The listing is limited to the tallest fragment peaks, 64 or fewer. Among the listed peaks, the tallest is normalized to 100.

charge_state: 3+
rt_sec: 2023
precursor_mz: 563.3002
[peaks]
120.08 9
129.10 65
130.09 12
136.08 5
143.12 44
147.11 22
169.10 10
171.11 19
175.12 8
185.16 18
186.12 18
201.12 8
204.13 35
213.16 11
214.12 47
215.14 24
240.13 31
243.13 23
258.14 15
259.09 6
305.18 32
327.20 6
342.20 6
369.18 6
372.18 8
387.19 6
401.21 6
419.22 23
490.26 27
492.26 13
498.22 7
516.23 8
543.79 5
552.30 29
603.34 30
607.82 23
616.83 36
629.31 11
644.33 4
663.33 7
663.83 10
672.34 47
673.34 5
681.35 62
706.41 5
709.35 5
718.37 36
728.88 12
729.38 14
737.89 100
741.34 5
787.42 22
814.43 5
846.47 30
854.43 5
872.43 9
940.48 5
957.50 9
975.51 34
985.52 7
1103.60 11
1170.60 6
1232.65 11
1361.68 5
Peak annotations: y1 +K (147.11); y2 +G (204.13); y3 +T (305.18); y4 +N (419.22); y5 +A (490.26); y6 +L (603.34); y7 +D (718.37); y8 +K (846.47); y9 +E (975.51); y10 +K (1103.60); y10++ (552.30); y11 +E (1232.65); y11++ (616.83); y12 +E (1361.68); y12++ (681.35); y13++ +L (737.89); y13+++ (492.26); y14++ +V (787.42); b2 +[+43.0058]-AV (214.12); b3 +L (327.20); y1-H2O (129.10); y1-NH3 (130.09); y4-H2O (401.21); y9-H2O (957.50); y10-NH3++ (543.79); y11-H2O++ (607.82); y12-H2O++ (672.34); y13-H2O++ (728.88); y13-NH3++ (729.38); a2 (186.12); internal VL-CO (185.16); internal VL (213.16); internal LE-CO (215.14); internal EK-H2O (240.13); internal LE (243.13); internal EK (258.14); internal EE (259.09); internal VLE (342.20); internal EEK-H2O (369.18); internal LEE (372.18); internal EEK (387.19); internal EEKE (516.23)
Peptide: [+43.0058]-AVLEEKEKDLANTGK
Confidence in the match: almost certain
Close rivals: none
Modifications: carbamylation on the N-terminus
Molecular formula: C71H122N20O27
Calculated mass: 1686.8788 Da
Precursor error: -0.0 ppm
Protein match: Kinectin (KTN1, Q86UP2)
Protein positions: 881-895
Neutral mass: 1686.879 Da
Residues whose order the peaks leave open: none

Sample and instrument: Species: Homo sapiens. Recorded for this sample: clinical group: histologically normal; time: fetal; material: testis; extract: basic reversed-phase peptide fractionation; method: basic reversed-phase fractionation, LTQ Orbitrap Elite; fraction: 08. The protease used was trypsin. The fragments were produced by HCD.